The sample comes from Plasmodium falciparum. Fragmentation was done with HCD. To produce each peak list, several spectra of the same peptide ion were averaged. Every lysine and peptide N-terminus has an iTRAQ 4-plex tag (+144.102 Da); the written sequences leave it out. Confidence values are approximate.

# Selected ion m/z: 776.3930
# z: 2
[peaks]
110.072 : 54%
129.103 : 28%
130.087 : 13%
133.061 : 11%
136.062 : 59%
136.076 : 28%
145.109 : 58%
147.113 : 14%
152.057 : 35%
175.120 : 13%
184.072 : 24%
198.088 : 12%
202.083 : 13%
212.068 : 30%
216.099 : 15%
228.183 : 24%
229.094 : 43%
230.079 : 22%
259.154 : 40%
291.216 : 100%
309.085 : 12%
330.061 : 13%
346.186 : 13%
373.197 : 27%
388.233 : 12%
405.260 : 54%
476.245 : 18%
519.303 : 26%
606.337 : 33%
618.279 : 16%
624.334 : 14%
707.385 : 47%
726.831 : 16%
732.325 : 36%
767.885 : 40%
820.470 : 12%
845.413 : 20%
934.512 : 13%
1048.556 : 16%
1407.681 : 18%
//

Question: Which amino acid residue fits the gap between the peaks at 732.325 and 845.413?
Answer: The observed gap, 113.088, agrees with the residue mass of leucine or isoleucine (L/I), 113.084.

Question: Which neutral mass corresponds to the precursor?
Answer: By the relation M = (m/z − 1.00728) × 2, M is 1550.771 Da.

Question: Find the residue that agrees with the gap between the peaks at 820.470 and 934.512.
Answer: It works out to 114.042, which fits asparagine (N) (residue mass 114.043).

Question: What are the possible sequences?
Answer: NNMNNITSNNK (99%)

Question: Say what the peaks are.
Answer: whole tag = 145.11 | int SN-H2O = 184.07 | int SN = 202.08 | int NN = 229.09 | b1 = 259.15 | y1 = 291.22 | b2 = 373.20 | y2-NH3 = 388.23 | y2 = 405.26 | a3 = 476.25 | y3 = 519.30 | y4 = 606.34 | b4 = 618.28 | y5 = 707.39 | b5 = 732.33 | parent-NH3^2+ = 767.89 | y6 = 820.47 | b6 = 845.41 | y7 = 934.51 | y8 = 1048.56

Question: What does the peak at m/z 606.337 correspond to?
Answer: Peak at m/z 606.337, assigned y4: the last 4 residues (SNNK), charge 1+.

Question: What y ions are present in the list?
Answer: y1, y2, y3, y4, y5, y6, y7 and y8.